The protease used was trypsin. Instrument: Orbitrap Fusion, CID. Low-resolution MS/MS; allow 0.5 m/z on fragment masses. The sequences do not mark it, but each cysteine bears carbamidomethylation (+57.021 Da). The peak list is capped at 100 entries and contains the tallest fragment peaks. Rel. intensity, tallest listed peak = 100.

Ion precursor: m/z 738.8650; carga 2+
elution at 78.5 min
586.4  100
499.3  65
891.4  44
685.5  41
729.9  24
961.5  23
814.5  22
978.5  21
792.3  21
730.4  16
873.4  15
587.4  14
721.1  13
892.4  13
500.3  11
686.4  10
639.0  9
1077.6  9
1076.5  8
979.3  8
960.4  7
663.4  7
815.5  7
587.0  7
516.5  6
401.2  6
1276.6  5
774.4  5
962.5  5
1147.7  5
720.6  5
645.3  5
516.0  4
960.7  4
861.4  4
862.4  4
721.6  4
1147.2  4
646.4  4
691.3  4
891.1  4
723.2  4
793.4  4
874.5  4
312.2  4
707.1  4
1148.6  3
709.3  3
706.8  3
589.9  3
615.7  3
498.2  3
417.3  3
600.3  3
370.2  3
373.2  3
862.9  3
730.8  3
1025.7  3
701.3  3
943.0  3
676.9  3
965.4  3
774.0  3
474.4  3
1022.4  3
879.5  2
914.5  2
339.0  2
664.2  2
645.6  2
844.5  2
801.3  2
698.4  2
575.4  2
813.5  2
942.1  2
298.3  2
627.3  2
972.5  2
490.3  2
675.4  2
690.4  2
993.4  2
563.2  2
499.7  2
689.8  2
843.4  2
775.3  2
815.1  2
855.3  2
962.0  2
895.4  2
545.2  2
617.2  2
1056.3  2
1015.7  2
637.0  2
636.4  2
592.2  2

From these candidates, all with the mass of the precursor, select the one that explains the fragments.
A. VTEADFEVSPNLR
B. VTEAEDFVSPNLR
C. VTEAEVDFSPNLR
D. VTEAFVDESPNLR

VTEADFEVSPNLR (A). How many b and y ions match? 16 for A, 14 for B, 11 for C and 10 for D.

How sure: confident, 99%
Annotated peaks:
- b3-H2O, 312.2
- a4, 373.2
- b4, 401.2
- b5-H2O, 498.2
- y4, 499.3
- y5, 586.4
- y11^2+, 639.0
- b6-H2O, 645.3
- b6, 663.4
- b6 13C, 664.2
- y6, 685.5
- y6 13C, 686.4
- p-H2O^2+, 729.9
- b7-H2O, 774.4
- b7-H2O 13C, 775.3
- b7, 792.3
- b7 13C, 793.4
- y7, 814.5
- b8-H2O, 873.4
- b8-H2O 13C, 874.5
- b8, 891.4
- b8 13C, 892.4
- y8, 961.5
- b9, 978.5
- b9 13C, 979.3
- y9, 1076.5
- y10, 1147.7
- y10 13C, 1148.6
- y11, 1276.6